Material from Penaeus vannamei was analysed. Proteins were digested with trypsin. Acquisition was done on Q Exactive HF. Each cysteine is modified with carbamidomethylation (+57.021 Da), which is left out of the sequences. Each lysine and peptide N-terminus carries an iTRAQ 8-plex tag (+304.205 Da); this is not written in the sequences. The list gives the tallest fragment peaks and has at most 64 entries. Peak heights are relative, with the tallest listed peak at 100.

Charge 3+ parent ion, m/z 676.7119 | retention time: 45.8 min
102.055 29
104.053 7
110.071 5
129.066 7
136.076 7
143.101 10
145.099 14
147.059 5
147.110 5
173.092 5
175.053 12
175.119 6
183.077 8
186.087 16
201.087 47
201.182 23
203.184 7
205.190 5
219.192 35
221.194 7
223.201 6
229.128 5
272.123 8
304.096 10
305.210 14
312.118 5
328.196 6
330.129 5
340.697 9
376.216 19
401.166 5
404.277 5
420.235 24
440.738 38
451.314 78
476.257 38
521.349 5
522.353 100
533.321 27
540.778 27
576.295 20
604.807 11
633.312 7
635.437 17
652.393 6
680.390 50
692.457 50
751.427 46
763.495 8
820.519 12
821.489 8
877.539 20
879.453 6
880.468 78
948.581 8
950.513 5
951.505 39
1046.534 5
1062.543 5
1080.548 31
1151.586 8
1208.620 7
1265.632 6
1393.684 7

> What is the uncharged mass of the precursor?
Taking the proton mass 1.00728 off the m/z and then multiplying by 3 gives 2027.114 Da.

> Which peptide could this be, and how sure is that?
* DLFAEAEAGGAGLAK	secure, 99%

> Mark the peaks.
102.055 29 Imm-E
104.053 7 n/a
110.071 5 n/a
129.066 7 int(AG)
136.076 7 n/a
143.101 10 n/a
145.099 14 n/a
147.059 5 n/a
147.110 5 n/a
173.092 5 int(AE-CO)
175.053 12 n/a
175.119 6 n/a
183.077 8 int(AE-H2O)
186.087 16 int(AGG)
201.087 47 int(AE)
201.182 23 n/a
203.184 7 n/a
205.190 5 n/a
219.192 35 n/a
221.194 7 n/a
223.201 6 n/a
229.128 5 n/a
272.123 8 int(AEA)
304.096 10 n/a
305.210 14 cleaved tag
312.118 5 int(EAE-H2O)
328.196 6 n/a
330.129 5 int(EAE)
340.697 9 n/a
376.216 19 n/a
401.166 5 int(AEAE)
404.277 5 n/a
420.235 24 b1
440.738 38 n/a
451.314 78 y1
476.257 38 n/a
521.349 5 n/a
522.353 100 y2
533.321 27 b2
540.778 27 n/a
576.295 20 n/a
604.807 11 n/a
633.312 7 n/a
635.437 17 y3
652.393 6 a3
680.390 50 b3
692.457 50 y4
751.427 46 b4
763.495 8 y5
820.519 12 y6
821.489 8 n/a
877.539 20 y7
879.453 6 n/a
880.468 78 b5
948.581 8 y8
950.513 5 n/a
951.505 39 b6
1046.534 5 n/a
1062.543 5 b7-H2O
1080.548 31 b7
1151.586 8 b8
1208.620 7 n/a
1265.632 6 b10
1393.684 7 b12

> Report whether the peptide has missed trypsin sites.
None present.

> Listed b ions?
b1, b2, b3, b4, b5, b6, b7, b8, b10 and b12.